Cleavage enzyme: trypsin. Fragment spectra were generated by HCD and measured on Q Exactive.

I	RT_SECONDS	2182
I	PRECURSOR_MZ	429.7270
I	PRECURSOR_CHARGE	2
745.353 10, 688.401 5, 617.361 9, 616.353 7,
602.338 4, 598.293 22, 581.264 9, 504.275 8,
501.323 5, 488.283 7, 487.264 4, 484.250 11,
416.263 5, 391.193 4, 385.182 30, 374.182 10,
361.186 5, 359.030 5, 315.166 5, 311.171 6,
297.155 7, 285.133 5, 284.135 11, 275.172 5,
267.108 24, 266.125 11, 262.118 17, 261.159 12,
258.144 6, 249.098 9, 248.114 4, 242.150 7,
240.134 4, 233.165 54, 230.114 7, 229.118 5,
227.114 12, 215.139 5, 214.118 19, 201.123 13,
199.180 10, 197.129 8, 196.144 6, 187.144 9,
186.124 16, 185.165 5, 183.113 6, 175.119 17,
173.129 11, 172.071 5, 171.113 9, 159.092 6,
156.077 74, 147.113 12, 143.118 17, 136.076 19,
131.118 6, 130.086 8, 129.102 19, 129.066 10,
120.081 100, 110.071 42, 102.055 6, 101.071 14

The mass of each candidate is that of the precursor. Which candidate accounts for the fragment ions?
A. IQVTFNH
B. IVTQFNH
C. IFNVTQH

C, IFNVTQH.

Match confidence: confident, 99%
Peaks accounted for: y1 +H 156.077, y2 +Q 284.135, y3 +T 385.182, y4 +V 484.250, y5 +N 598.293, b2 +IF 261.159, y2-H2O 266.125, y2-NH3 267.108, y5-NH3 581.264, a2 233.165, int VT-CO 173.129, int VT-H2O 183.113, int NV-CO 186.124, int VT 201.123, int NV 214.118, int TQ 230.114, int FN 262.118, int NVT-H2O 297.155, int NVT 315.166, int FNV 361.186, Imm-Q 101.071, Imm-H 110.071, Imm-F 120.081